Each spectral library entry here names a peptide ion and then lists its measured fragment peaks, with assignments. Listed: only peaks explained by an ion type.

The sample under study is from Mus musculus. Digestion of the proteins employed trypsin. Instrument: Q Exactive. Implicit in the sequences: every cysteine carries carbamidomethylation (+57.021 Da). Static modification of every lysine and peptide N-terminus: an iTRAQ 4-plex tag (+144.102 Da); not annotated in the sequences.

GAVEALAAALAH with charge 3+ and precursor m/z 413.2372
102.055 7 Imm-E
110.071 34 Imm-H
143.082 13 AA internal
145.108 6 intact tag
156.077 100 y1
157.134 10 AL-CO internal
185.128 11 AL internal
202.129 11 b1
209.103 13 y2-H2O
214.118 82 AAA internal
227.114 46 y2
245.172 11 a2
256.165 14 ALA internal
273.167 35 b2
327.201 8 ALAA internal
340.198 11 y3
344.241 30 a3
372.236 61 b3
411.235 9 y4
473.283 7 a4
482.269 7 y5
501.278 98 b4
544.322 7 a5
553.309 7 y6
572.316 75 b5
685.401 7 b6
Confidence in the match: 99%

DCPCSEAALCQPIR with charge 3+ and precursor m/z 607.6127
102.055 14 Imm-E
133.043 16 Imm-C(cam)
145.108 37 intact tag
158.092 10 y1-NH3
175.119 54 y1
199.071 17 SE-H2O internal
217.082 13 SE internal
289.097 11 CQ internal
368.229 33 y3-NH3
385.255 44 y3
420.167 70 b2
496.287 10 y4-NH3
513.315 25 y4
649.256 14 a4
673.345 100 y5
677.251 36 b4
746.273 30 b5-H2O
764.283 16 b5
786.430 54 y6
857.467 49 y7
875.315 15 b6-H2O
893.326 52 b6
928.504 34 y8
964.361 38 b7
1035.399 21 b8
Confidence in the match: 99%

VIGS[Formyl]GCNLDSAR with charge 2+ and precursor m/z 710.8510
112.087 5 Imm-R-NH3
145.108 100 intact tag
158.092 14 y1-NH3
175.119 62 y1
216.182 40 a1
229.129 6 y2-NH3
244.177 61 b1
246.156 9 y2
315.177 7 y3-H2O
316.162 5 y3-NH3
333.188 84 y3
357.262 8 b2
414.284 5 b3
586.332 5 b5
658.317 7 y6-NH3
675.344 5 y6
746.361 5 b6
860.402 8 b7
892.393 13 y8
1007.421 13 y9
1064.442 55 y10
1088.514 5 b9
1160.502 6 y11-NH3
1177.525 77 y11
Confidence in the match: 90%

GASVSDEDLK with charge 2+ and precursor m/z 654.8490
145.108 100 intact tag
245.171 21 a2
273.168 60 b2
291.214 82 y1
342.189 13 b3-H2O
360.200 26 b3
404.299 45 y2
459.267 11 b4
661.328 9 b6
850.435 10 y6
905.397 13 b8
1036.527 14 y8
Confidence in the match: 99%

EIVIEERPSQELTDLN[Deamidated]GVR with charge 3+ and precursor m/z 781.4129
145.108 59 intact tag
158.092 18 y1-NH3
175.119 67 y1
215.139 9 LT internal
243.133 10 IE internal
246.156 21 a1
257.160 7 y2-NH3
274.151 41 b1
314.182 8 y3-NH3
331.208 100 y3
342.202 6 VIE internal
359.241 7 a2
387.235 30 b2
446.235 24 y4
486.305 27 b3
559.320 45 y5
599.388 6 b4
807.908 8 y14^2+
928.971 9 y16^2+
978.505 9 y17^2+
1329.665 13 y12
Confidence in the match: 99%